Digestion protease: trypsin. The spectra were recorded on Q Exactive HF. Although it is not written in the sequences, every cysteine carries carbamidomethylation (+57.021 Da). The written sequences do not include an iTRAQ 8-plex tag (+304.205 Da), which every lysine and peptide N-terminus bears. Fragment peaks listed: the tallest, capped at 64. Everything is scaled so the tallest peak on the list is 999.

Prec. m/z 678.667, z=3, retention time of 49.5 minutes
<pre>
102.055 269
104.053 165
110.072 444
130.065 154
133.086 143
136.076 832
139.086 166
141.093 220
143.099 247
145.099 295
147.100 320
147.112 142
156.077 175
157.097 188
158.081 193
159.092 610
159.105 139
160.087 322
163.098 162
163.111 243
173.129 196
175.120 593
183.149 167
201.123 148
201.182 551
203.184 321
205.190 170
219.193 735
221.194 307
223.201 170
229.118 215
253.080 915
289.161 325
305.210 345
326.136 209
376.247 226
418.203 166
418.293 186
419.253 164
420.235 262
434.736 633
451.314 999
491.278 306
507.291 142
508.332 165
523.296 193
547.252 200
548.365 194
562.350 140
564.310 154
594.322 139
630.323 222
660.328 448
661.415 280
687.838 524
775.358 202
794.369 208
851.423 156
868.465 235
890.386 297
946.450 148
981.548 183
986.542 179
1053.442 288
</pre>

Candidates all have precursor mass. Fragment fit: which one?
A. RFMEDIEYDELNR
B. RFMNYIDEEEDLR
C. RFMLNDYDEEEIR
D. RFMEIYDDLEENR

(D)

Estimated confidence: 0.99
Fragment assignments: 102.055 imm(E) | 104.053 imm(M) | 136.076 imm(Y) | 175.120 y1 | 289.161 y2 | 305.210 cleaved tag | 418.203 y3 | 434.736 b4^2 | 491.278 b5^2 | 547.252 y4 | 630.323 b7^2 | 660.328 y5 | 687.838 b8^2 | 775.358 y6 | 868.465 b4 | 890.386 y7 | 981.548 b5 | 1053.442 y8